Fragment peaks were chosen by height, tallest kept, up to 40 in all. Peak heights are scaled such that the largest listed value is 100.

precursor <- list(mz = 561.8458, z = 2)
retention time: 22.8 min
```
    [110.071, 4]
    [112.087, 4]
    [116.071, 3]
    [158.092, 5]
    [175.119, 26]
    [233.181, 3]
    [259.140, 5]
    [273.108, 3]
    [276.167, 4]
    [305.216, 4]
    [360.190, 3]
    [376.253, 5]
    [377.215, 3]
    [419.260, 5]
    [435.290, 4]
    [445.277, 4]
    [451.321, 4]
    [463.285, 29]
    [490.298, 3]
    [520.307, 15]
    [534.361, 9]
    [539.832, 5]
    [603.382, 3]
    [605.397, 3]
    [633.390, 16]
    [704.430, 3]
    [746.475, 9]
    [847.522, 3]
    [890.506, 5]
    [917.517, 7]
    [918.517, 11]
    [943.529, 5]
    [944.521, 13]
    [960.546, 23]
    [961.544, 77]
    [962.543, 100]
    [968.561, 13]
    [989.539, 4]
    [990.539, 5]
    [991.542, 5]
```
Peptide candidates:
#1 [TMTpro]-NTILTTR | 99%
Modified residues: a TMTpro tag on the N-terminus
Monoisotopic mass: 1121.6729 Da
Error: +3.7 ppm
Share of listed intensity explained: 25%
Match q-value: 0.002
Protein: Annexin A1 (ANXA1, P04083)
Position in protein: 222-228
Specificity: one end was not made by the enzyme
Order taken from the database: none
Annotated peaks: 175.12 -> y1; 633.39 -> b3; 520.31 -> b2; 746.48 -> b4; 158.09 -> y1-NH3; 419.26 -> b1; 259.14 -> y2-NH3; 112.09 -> immonium R-NH3; 276.17 -> y2; 305.22 -> whole tag; 490.30 -> y4; 704.43 -> y6; 377.22 -> y3; 360.19 -> y3-NH3; 847.52 -> b5; 603.38 -> y5; 605.40 -> a3

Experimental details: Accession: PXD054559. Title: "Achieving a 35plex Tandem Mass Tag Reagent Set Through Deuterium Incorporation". This sample is of Homo sapiens origin. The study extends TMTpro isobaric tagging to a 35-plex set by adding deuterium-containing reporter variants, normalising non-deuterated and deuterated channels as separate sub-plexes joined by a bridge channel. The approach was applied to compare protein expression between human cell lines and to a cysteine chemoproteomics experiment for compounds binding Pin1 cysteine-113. Experimental condition: material: cells. The peptides result from digestion with trypsin. Tandem mass spectra were obtained by HCD.